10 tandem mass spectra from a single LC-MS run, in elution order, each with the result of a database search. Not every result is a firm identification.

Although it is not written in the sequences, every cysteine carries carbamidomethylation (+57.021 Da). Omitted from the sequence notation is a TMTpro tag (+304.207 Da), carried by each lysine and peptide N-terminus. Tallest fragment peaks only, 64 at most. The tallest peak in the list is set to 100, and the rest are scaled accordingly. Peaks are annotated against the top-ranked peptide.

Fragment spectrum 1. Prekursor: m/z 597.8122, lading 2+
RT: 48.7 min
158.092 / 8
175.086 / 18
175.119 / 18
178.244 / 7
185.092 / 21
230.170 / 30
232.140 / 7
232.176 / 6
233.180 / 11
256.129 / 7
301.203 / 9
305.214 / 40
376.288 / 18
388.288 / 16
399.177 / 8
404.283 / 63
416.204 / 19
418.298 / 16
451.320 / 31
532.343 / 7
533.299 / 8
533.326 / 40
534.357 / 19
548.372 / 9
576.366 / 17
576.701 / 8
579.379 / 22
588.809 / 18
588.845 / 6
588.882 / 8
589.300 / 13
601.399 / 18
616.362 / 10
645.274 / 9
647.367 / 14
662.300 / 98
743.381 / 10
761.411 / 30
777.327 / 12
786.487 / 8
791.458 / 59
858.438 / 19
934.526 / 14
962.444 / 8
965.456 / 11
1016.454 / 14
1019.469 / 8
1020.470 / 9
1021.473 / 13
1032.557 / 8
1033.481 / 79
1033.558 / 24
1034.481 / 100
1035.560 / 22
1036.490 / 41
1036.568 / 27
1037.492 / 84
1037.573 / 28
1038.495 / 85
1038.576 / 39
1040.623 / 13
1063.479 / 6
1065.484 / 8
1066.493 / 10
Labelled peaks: 158.092 (y1-17) | 175.119 (y1) | 232.140 (y2) | 305.214 (intact tag) | 416.204 (y3-18) | 418.298 (b1) | 533.326 (b2) | 588.809 (precursor-18^2) | 589.300 (precursor-17^2) | 645.274 (y5-17) | 647.367 (b3) | 662.300 (y5) | 761.411 (b4) | 777.327 (y6)
Best hit: LDNNW[Oxidation]GR, probability 90%

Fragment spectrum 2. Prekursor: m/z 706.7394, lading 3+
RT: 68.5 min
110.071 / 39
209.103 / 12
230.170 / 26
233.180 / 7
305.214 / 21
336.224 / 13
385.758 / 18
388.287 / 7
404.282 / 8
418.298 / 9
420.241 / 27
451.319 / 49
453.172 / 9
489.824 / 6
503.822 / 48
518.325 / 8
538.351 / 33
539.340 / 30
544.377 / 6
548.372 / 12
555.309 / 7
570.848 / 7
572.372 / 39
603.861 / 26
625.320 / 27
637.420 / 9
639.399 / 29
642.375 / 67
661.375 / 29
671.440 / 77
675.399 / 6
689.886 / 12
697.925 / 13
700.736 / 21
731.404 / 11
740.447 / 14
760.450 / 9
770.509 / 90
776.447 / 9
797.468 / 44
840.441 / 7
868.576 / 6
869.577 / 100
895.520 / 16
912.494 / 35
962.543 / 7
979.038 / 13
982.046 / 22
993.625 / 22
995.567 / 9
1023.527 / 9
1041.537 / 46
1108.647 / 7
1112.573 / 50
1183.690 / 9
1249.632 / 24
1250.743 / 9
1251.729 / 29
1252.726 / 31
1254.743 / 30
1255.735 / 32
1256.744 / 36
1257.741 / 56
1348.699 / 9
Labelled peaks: 110.071 (H immonium) | 209.103 (internal-HA) | 305.214 (intact tag) | 451.319 (y1) | 453.172 (internal-HAED) | 503.822 (b7^2) | 538.351 (y2) | 539.340 (b8^2) | 544.377 (a3) | 572.372 (b3) | 603.861 (b9^2) | 625.320 (y9^2) | 639.399 (y3) | 661.375 (b10^2) | 671.440 (b4) | 689.886 (b11^2) | 700.736 (precursor-18^3) | 731.404 (b12-18^2) | 740.447 (y4) | 770.509 (b5) | 797.468 (y5) | 869.577 (b6) | 912.494 (y6) | 1023.527 (y7-18) | 1041.537 (y7) | 1112.573 (y8) | 1249.632 (y9) | 1348.699 (y10)
Best hit: PGLVVVHAEDGTTSK, probability 99%

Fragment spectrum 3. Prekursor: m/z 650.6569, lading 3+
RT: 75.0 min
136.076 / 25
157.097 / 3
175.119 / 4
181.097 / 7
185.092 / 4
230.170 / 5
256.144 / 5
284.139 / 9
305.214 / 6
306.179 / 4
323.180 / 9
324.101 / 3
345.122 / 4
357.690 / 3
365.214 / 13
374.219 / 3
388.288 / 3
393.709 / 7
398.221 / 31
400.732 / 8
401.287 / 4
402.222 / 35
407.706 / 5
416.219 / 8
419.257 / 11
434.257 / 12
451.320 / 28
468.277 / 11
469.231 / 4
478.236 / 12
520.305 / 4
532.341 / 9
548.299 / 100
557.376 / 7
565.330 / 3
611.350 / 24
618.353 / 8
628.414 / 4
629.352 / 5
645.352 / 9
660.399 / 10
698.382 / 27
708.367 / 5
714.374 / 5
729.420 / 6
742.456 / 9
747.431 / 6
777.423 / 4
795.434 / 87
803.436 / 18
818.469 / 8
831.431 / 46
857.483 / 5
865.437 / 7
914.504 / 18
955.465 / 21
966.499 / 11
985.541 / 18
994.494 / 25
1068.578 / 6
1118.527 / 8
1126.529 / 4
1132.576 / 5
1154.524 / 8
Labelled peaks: 136.076 (Y immonium) | 157.097 (internal-PS-28) | 185.092 (internal-PS) | 256.144 (internal-PW-28) | 284.139 (internal-PW) | 305.214 (intact tag) | 306.179 (y2^2) | 324.101 (internal-YC) | 345.122 (internal-CPS) | 398.221 (y4^2) | 434.257 (b1) | 451.320 (y1) | 469.231 (y5-18^2) | 478.236 (y5^2) | 520.305 (a2) | 548.299 (b2) | 611.350 (y2) | 645.352 (b3) | 698.382 (y3) | 777.423 (y4-18) | 795.434 (y4) | 803.436 (a4) | 831.431 (b4) | 955.465 (y5) | 966.499 (a5) | 994.494 (b5) | 1118.527 (y6) | 1126.529 (a6) | 1154.524 (b6)
Best hit: ENPWYCPSCK picked at isotope +1, probability 99%

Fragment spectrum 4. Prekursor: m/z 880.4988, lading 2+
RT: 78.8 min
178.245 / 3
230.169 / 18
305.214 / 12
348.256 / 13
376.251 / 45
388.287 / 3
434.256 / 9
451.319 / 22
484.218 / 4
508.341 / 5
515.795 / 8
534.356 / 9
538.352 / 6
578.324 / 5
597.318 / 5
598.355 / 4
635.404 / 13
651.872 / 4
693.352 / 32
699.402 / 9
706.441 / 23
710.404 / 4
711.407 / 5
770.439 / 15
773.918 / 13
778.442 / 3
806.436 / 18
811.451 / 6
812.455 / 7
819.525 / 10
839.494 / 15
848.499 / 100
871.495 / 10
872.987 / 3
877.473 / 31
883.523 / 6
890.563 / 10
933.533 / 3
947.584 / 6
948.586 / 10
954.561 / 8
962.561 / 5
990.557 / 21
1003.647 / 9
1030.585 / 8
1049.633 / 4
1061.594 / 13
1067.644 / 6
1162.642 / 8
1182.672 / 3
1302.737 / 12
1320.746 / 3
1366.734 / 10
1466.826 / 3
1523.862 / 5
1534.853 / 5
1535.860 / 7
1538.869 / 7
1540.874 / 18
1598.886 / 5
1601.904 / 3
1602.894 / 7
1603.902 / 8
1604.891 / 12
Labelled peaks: 305.214 (intact tag) | 348.256 (a1) | 376.251 (b1) | 451.319 (y1) | 534.356 (y2-64) | 578.324 (b2) | 598.355 (y2) | 635.404 (y3-64) | 693.352 (b3) | 699.402 (y3) | 706.441 (y4-64) | 770.439 (y4) | 778.442 (a4) | 806.436 (b4) | 819.525 (y5-64) | 848.499 (precursor-64^2) | 871.495 (precursor-18^2) | 877.473 (b5) | 883.523 (y5) | 890.563 (y6-64) | 954.561 (y6) | 962.561 (a6) | 990.557 (b6) | 1003.647 (y7-64) | 1049.633 (y7-18) | 1061.594 (b7) | 1067.644 (y7) | 1162.642 (b8) | 1182.672 (y8) | 1320.746 (y9-64) | 1366.734 (y9-18)
Best hit: AW[Oxidation]DIAIATM[Oxidation]K, probability 90%

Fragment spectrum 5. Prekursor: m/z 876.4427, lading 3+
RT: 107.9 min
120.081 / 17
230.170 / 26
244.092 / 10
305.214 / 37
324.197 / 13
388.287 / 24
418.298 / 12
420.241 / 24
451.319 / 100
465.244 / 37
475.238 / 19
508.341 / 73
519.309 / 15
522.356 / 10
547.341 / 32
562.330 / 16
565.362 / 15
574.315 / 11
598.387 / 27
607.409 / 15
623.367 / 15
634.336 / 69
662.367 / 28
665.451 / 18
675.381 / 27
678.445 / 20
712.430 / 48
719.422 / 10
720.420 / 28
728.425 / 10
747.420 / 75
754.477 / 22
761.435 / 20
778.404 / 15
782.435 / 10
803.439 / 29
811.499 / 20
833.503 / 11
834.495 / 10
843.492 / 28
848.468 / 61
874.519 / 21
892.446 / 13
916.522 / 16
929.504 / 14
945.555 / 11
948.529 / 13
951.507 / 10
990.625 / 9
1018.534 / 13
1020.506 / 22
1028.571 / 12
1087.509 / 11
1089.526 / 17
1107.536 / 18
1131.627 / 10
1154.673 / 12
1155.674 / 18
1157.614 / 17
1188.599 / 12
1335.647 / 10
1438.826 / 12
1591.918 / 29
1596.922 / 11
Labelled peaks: 120.081 (F immonium) | 305.214 (intact tag) | 451.319 (y1) | 562.330 (b2) | 598.387 (y2) | 712.430 (y3) | 778.404 (b4) | 811.499 (y4) | 892.446 (b5) | 1020.506 (b7) | 1089.526 (b8-18) | 1107.536 (b8) | 1188.599 (b9-18) | 1335.647 (b10)
Best hit: WASENGASVEGFEM[Oxidation]VNFK picked at isotope +1, probability 99%

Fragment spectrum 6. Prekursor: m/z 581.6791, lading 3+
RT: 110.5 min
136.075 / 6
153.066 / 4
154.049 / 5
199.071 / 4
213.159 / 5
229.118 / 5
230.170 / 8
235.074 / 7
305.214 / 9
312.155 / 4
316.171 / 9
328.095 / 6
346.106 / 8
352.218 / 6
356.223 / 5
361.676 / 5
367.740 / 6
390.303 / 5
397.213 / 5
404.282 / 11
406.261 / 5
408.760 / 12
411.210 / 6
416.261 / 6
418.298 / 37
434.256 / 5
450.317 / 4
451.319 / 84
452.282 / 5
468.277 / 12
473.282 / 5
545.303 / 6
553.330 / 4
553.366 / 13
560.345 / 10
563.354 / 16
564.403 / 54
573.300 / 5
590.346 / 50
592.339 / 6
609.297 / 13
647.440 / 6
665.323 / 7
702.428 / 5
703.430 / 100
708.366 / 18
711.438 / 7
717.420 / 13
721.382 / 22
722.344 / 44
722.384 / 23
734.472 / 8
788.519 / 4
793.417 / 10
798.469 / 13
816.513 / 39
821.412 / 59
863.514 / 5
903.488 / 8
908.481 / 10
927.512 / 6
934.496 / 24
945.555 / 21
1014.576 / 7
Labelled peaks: 229.118 (internal-DL) | 235.074 (internal-SM[Oxidation]) | 305.214 (intact tag) | 356.223 (y3^2) | 404.282 (b1) | 451.319 (y1) | 560.345 (precursor-64^3) | 564.403 (y2) | 590.346 (b3) | 647.440 (y3-64) | 703.430 (b4) | 711.438 (y3) | 734.472 (y4-64) | 788.519 (a5) | 798.469 (y4) | 816.513 (b5) | 863.514 (y5-64) | 927.512 (y5) | 945.555 (b6) | 1014.576 (b7-18)
Best hit: VADLIESM[Oxidation]LK, probability 99%

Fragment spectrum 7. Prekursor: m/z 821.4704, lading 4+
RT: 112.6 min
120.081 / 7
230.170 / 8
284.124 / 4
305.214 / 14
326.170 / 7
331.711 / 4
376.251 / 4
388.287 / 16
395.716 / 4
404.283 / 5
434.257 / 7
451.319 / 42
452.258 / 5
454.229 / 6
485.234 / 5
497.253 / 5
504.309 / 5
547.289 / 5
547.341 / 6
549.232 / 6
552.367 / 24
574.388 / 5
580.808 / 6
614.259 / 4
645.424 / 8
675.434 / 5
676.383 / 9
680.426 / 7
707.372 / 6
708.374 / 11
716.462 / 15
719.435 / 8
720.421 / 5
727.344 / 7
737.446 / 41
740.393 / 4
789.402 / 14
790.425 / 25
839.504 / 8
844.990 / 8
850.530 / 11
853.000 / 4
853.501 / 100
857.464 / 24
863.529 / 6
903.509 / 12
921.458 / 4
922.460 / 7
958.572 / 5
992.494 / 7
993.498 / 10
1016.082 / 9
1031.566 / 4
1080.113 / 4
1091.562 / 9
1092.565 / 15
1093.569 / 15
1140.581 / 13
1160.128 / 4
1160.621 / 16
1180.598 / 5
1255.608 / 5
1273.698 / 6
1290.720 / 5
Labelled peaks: 305.214 (intact tag) | 326.170 (internal-PLD) | 331.711 (y3-18^2) | 434.257 (b1) | 451.319 (y1) | 454.229 (internal-PLDQ) | 485.234 (internal-ENLQ) | 547.341 (b2) | 552.367 (y2) | 614.259 (internal-PLDQC) | 675.434 (internal-ELK) | 676.383 (b3) | 680.426 (y3) | 719.435 (y4-18) | 720.421 (y4-17) | 727.344 (internal-PLDQCL) | 737.446 (y4) | 790.425 (b4) | 844.990 (b9-17^2) | 850.530 (y5) | 853.501 (b9^2) | 903.509 (b5) | 958.572 (b11^2) | 1016.082 (b12^2) | 1031.566 (b6) | 1080.113 (b13^2) | 1160.128 (b14^2) | 1160.621 (b14^2 isotope) | 1273.698 (b8)
Best hit: ELENLQELKPLDQCLIGQTK picked at isotope +1, probability 99%

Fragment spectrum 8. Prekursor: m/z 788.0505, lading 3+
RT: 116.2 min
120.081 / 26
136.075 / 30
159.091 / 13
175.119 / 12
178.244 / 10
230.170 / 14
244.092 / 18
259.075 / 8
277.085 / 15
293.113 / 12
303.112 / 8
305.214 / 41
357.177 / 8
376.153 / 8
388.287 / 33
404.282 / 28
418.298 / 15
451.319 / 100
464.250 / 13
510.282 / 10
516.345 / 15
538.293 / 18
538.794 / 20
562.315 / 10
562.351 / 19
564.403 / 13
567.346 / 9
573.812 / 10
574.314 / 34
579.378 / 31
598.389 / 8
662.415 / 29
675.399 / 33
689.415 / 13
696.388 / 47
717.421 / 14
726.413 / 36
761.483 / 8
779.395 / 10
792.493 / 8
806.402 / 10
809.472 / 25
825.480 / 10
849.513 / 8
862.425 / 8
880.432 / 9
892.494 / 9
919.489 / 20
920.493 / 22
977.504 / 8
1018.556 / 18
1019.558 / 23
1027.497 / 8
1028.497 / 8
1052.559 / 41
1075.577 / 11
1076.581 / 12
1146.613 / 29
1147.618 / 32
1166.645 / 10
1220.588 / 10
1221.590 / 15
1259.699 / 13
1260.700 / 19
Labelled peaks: no assignments
Best hit: unknown

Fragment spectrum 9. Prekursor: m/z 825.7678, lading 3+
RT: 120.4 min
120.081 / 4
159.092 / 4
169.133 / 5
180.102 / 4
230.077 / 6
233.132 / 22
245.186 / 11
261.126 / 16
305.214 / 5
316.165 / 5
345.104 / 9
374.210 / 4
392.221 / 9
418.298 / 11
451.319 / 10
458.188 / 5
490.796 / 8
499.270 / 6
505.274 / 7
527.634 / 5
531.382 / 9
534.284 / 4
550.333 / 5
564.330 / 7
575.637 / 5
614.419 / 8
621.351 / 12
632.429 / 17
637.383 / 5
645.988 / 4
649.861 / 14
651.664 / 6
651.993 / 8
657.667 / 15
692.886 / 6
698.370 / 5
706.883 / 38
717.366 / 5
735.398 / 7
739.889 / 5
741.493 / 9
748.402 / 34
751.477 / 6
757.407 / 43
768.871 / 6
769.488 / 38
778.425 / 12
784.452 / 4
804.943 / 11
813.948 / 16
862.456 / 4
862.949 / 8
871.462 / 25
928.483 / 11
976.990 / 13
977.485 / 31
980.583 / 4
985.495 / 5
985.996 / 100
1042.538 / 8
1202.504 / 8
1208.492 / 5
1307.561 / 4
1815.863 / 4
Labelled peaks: 120.081 (F immonium) | 230.077 (internal-DN) | 233.132 (internal-IM[Oxidation]-28) | 245.186 (y2) | 261.126 (internal-IM[Oxidation]) | 305.214 (intact tag) | 345.104 (internal-DND) | 374.210 (y3-18) | 392.221 (y3) | 418.298 (b1) | 458.188 (internal-LDND) | 490.796 (b6^2) | 531.382 (b2) | 564.330 (b7^2) | 614.419 (b3-18) | 621.351 (b8^2) | 632.429 (b3) | 649.861 (b9^2) | 698.370 (b10-17^2) | 706.883 (b10^2) | 741.493 (a4) | 748.402 (b11-18^2) | 751.477 (b4-18) | 757.407 (b11^2) | 769.488 (b4) | 804.943 (b12-18^2) | 813.948 (b12^2) | 862.456 (b13-18^2) | 862.949 (b13-17^2) | 871.462 (b13^2) | 928.483 (b14^2) | 976.990 (b15-18^2) | 977.485 (b15-17^2) | 980.583 (b6) | 985.996 (b15^2) | 1042.538 (b16^2)
Best hit: IITHPNFNGNTLDNDIM[Oxidation]LI, probability 99%

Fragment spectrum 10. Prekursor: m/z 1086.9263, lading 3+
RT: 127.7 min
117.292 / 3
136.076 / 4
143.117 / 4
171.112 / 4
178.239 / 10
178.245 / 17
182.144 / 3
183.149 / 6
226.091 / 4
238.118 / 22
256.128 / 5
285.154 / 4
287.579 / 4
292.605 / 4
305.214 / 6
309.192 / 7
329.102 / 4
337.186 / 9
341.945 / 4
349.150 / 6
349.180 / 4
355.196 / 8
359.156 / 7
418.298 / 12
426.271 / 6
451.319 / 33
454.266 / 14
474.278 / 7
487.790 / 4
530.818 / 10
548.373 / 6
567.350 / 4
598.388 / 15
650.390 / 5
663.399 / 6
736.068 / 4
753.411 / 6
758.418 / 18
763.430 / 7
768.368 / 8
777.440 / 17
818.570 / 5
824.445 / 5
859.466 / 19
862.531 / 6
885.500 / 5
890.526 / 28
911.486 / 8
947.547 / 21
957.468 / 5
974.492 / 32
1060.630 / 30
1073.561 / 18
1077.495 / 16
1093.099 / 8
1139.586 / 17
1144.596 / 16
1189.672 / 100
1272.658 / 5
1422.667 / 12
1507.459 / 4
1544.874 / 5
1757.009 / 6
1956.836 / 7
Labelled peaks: 143.117 (internal-GI-28) | 171.112 (internal-GI) | 238.118 (internal-PGT-18) | 256.128 (internal-PGT) | 285.154 (internal-GGIG) | 305.214 (intact tag) | 355.196 (internal-PGTV) | 359.156 (internal-TEQ) | 418.298 (b1) | 451.319 (y1) | 454.266 (internal-PGTVV) | 548.373 (a3) | 567.350 (internal-PGTVVI) | 598.388 (y2) | 663.399 (b4) | 758.418 (y3) | 777.440 (b6) | 859.466 (y4) | 862.531 (a7) | 890.526 (b7) | 947.547 (b8) | 957.468 (y5-17) | 974.492 (y5) | 1060.630 (b9) | 1073.561 (y6) | 1144.596 (y7) | 1189.672 (b10) | 1272.658 (y8)
Best hit: IGTSGGIGLEPGTVVITEQAVDTCFK picked at isotope +1, probability 99%

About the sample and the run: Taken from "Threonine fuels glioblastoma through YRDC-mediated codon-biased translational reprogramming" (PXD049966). The sample was prepared from Homo sapiens. Sample conditions: strain: GSC456; material: glioblastoma stem cells; health: glioblastoma; fraction: 04. Digestion protease: trypsin. Mass spectrometer: Orbitrap Fusion Lumos. Fragmentation method: HCD.